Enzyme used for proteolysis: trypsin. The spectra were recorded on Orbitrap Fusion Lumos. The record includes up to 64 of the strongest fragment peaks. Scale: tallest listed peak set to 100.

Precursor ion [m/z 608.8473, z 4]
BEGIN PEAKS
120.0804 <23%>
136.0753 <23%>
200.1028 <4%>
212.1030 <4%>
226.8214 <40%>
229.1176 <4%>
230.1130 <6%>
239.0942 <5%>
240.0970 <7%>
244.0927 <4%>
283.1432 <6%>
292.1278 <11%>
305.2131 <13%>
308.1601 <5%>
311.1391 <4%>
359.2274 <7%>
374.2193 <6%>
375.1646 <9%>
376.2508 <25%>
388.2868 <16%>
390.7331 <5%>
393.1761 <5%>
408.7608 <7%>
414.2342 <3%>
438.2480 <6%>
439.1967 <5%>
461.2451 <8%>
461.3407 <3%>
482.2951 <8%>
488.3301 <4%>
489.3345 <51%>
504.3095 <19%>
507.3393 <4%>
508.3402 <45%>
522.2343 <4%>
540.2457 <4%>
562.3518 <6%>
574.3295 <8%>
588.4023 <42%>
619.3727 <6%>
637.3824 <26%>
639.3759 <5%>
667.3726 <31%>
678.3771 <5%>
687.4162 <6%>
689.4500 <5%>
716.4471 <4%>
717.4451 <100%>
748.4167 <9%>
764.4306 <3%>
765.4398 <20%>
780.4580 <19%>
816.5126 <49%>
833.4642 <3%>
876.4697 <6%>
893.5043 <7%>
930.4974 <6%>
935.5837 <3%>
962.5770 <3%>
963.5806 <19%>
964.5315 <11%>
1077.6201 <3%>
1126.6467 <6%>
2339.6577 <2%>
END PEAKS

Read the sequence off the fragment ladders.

The precursor sits at m/z 608.8473 with charge 4+, so the neutral mass is 2431.360 Da.

From a start of water plus a proton (19.018), the y ions read from the C-terminal end:
y2 508.3402: +489.3224 = perhaps G + K(+304.21) (order unknown)
y3 637.3824: +129.0422 = E
y4 765.4398: +128.0574 = Q
y5 893.5043: +128.0645 = Q
y6 964.5315: +71.0272 = A
y7 1077.6201: +113.0886 = L/I
What remains between the final y ion and the whole peptide (MH+)? 1354.75 = a gap of unknown composition

b series, N-terminal end first, starting from the mass of a proton (1.007):
b1 376.2508: +375.2435 = A with the terminal +304.21
b2 489.3345: +113.0837 = L/I
b3 588.4023: +99.0678 = V
b4 717.4451: +129.0428 = E
b5 816.5126: +99.0675 = V
b6 963.5806: +147.0680 = F
b7 1126.6467: +163.0661 = Y

Given the precursor mass, the b ion at 1126.6467 and the y ion at 1077.6201 break bonds that are 229.11 apart: perhaps Q + T (order unknown)

Putting the steps together: [TMTpro]-ALVEVFY<229.11>LAQQE<489.3224>. This is not a full sequence. Any L could be I.

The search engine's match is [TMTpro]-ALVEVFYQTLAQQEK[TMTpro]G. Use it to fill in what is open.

QT weighs 229.106, for the gap of 229.11.
K[TMTpro]G weighs 489.324, for the gap of 489.3224.
Calculated mass 2431.361 Da; observed 2431.360 Da.

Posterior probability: 0.99
Peak labels:
mz,ion
120.08,imm F
136.08,imm Y
200.10,AQ internal
212.10,QT-H2O internal
229.12,VE internal
230.11,QT internal
283.14,FY-CO internal
292.13,YQ internal
305.21,tag ion
311.14,FY internal
374.22,y(4)-H2O++
375.16,YQT-H2O internal
376.25,b(1)
393.18,YQT internal
414.23,QTLA internal
438.25,y(5)-H2O++
439.20,FYQ internal
461.34,a(2)
489.33,b(2)
508.34,y(2)
540.25,FYQT internal
562.35,EK[TMTpro] internal
588.40,b(3)
619.37,y(3)-H2O
637.38,y(3)
689.45,a(4)
717.45,b(4)
748.42,y(4)-NH3
765.44,y(4)
816.51,b(5)
876.47,y(5)-NH3
893.50,y(5)
935.58,a(6)
963.58,b(6)
964.53,y(6)
1077.62,y(7)
1126.65,b(7)